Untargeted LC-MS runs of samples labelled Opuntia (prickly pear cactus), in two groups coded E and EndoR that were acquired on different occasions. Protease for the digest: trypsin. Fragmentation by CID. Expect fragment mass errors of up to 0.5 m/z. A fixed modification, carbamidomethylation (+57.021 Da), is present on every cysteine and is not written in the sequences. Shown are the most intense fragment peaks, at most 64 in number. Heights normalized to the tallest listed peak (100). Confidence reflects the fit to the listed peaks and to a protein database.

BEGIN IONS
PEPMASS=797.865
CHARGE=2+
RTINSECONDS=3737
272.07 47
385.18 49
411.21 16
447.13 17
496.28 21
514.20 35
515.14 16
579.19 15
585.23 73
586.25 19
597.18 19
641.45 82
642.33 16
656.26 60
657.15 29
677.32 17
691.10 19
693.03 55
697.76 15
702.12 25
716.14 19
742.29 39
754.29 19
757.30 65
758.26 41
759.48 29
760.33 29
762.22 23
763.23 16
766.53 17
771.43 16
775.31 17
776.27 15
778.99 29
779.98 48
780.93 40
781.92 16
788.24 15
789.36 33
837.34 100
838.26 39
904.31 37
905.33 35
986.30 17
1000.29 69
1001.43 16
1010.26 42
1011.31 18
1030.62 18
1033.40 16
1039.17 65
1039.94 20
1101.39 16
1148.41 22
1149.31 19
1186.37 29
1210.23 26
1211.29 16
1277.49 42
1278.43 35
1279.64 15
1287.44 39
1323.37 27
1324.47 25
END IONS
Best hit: WMEDEFTAAEIPR - 0.99
Modifications: none
Intensity explained: 40%
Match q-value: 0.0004
Labelled peaks: 272.07 -> y2 | 385.18 -> y3 | 447.13 -> b3 | 496.28 -> y4-H2O | 514.20 -> y4 | 585.23 -> y5 | 586.25 -> y5 13C | 656.26 -> y6 | 657.15 -> y6 13C | 691.10 -> b5 | 757.30 -> y7 | 758.26 -> y7 13C | 904.31 -> y8 | 1010.26 -> b8 | 1011.31 -> b8 13C | 1033.40 -> y9 | 1148.41 -> y10 | 1149.31 -> y10 13C | 1210.23 -> b10 | 1211.29 -> b10 13C | 1277.49 -> y11 | 1278.43 -> y11 13C | 1323.37 -> b11 | 1324.47 -> b11 13C